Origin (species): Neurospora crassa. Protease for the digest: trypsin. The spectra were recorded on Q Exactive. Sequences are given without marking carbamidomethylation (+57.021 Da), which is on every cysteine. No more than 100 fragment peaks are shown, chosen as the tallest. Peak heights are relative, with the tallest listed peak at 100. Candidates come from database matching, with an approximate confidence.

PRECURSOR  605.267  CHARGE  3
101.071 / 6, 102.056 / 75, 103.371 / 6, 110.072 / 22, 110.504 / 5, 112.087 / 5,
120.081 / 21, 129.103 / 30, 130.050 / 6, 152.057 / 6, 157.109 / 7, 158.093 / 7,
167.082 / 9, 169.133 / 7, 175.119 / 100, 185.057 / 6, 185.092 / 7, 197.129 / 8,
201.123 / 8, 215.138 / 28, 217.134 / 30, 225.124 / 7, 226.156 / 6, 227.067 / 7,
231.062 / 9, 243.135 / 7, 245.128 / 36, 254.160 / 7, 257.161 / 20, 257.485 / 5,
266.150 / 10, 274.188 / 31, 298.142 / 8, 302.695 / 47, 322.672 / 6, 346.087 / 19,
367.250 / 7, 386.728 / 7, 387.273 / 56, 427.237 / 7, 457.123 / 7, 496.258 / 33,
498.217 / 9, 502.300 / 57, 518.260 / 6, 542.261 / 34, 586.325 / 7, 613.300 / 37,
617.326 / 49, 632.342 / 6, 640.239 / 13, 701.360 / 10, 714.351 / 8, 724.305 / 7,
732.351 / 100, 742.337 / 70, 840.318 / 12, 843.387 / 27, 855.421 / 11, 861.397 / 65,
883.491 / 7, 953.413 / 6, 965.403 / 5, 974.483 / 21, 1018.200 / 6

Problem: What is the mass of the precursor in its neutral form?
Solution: The value is 1812.779 Da, the product of (m/z − 1.00728) and 3.

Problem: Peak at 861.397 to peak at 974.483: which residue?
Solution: Observed 113.086, residue mass 113.084, matched to leucine or isoleucine (L/I).

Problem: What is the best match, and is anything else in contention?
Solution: PFLS(+79.97)DAELEDDDLVR (99%)

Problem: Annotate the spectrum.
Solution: 175.12 = y1, 274.19 = y2, 387.27 = y3, 502.30 = y4, 617.33 = y5, 732.35 = y6, 861.40 = y7, 974.48 = y8, 245.13 = b2, 640.24 = b5, 840.32 = b7, 953.41 = b8, 157.11 = y1-H2O, 158.09 = y1-NH3, 257.16 = y2-NH3, 714.35 = y6-H2O, 843.39 = y7-H2O, 427.24 = b4-H3PO4, 542.26 = b5-H3PO4, 613.30 = b6-H3PO4, 742.34 = b7-H3PO4, 855.42 = b8-H3PO4, 217.13 = a2, 215.14 = internal EL-CO, 225.12 = internal EL-H2O, 231.06 = internal DD, 243.14 = internal EL, 346.09 = internal DDD, 102.06 = imm(E), 112.09 = imm(R-NH3), 120.08 = imm(F)

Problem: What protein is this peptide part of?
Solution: Chromo domain-containing protein (NCU08362, V5IQU3), residues 2 to 16.